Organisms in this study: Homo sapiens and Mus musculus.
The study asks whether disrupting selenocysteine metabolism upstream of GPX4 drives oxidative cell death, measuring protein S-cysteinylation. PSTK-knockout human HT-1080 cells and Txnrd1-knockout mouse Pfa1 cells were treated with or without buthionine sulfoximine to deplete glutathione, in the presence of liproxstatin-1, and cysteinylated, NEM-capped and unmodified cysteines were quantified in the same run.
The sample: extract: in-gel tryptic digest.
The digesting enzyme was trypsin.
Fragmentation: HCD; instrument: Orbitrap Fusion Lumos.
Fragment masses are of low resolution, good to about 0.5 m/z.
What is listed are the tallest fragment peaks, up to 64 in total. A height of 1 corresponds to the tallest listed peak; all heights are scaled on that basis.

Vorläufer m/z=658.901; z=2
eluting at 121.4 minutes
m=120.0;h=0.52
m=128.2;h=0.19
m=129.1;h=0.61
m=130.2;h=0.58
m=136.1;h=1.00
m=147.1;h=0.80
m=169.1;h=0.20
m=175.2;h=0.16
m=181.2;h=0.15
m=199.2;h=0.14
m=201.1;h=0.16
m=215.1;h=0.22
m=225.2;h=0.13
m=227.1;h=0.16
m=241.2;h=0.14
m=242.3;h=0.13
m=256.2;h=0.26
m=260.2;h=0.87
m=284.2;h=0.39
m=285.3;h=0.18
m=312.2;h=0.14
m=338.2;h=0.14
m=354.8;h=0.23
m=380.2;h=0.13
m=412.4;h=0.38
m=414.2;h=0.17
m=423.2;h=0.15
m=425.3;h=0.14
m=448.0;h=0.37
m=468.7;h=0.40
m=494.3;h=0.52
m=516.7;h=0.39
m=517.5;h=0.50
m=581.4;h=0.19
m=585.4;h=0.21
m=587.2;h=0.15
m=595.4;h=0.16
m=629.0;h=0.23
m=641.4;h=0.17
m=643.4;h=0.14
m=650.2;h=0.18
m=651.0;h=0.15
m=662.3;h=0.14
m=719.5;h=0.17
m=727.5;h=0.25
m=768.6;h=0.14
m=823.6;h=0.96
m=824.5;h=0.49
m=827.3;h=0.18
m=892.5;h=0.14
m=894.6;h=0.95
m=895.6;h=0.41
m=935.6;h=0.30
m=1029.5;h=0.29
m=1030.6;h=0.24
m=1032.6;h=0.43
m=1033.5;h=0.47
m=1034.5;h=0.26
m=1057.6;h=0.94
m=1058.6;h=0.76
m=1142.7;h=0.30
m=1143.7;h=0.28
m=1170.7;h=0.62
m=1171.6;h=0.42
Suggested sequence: (ac)-RILGLLDAYLK [leaning, 65%] or something else [doubtful, 35%]
Observed mass: 1315.787 Da
Ions assigned:
129.1,y1-H2O
136.1,Y immonium
147.1,y1
199.2,b1
260.2,y2
284.2,a2
312.2,b2
354.8,b6 2+
412.4,b7 2+
423.2,y3
425.3,b3
448.0,b8 2+
494.3,y4
595.4,b5
823.6,b7
824.5,b7 isotope
892.5,y8
894.6,b8
895.6,b8 isotope
1057.6,b9
1058.6,b9 isotope
1142.7,a10
1170.7,b10
1171.6,b10 isotope